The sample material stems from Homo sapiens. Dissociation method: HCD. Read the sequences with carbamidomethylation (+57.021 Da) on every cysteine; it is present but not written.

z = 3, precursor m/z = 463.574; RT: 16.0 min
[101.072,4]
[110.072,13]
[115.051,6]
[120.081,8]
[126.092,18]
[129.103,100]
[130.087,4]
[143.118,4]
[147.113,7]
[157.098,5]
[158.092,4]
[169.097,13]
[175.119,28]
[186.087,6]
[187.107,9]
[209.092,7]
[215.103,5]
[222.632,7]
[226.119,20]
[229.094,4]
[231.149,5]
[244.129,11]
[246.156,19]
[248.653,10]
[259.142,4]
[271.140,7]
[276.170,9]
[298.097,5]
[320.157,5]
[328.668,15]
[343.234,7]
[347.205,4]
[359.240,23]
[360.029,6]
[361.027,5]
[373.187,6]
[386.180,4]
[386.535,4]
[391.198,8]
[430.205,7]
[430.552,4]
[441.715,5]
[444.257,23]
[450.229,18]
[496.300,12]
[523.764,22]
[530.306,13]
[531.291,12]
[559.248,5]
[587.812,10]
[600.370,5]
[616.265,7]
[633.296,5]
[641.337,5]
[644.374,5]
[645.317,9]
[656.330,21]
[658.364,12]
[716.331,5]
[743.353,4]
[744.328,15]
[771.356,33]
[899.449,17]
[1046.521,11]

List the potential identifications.
VDKFKDCHLAR - almost certain, 99%

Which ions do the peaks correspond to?
m/z 110.07: imm. H
m/z 120.08: imm. F
m/z 158.09: y1-17
m/z 175.12: y1
m/z 187.11: a2
m/z 215.10: b2
m/z 244.13: int(DK)
m/z 246.16: y2
m/z 248.65: y4^2+
m/z 276.17: int(KF)
m/z 298.10: int(CH)
m/z 320.16: y5-17^2+
m/z 328.67: y5^2+
m/z 359.24: y3
m/z 386.18: y6^2+
m/z 391.20: int(DKF)
m/z 430.55: y10^3+
m/z 441.72: y7-17^2+
m/z 450.23: y7^2+
m/z 496.30: y4
m/z 523.76: y8^2+
m/z 587.81: y9^2+
m/z 656.33: y5
m/z 771.36: y6
m/z 899.45: y7
m/z 1046.52: y8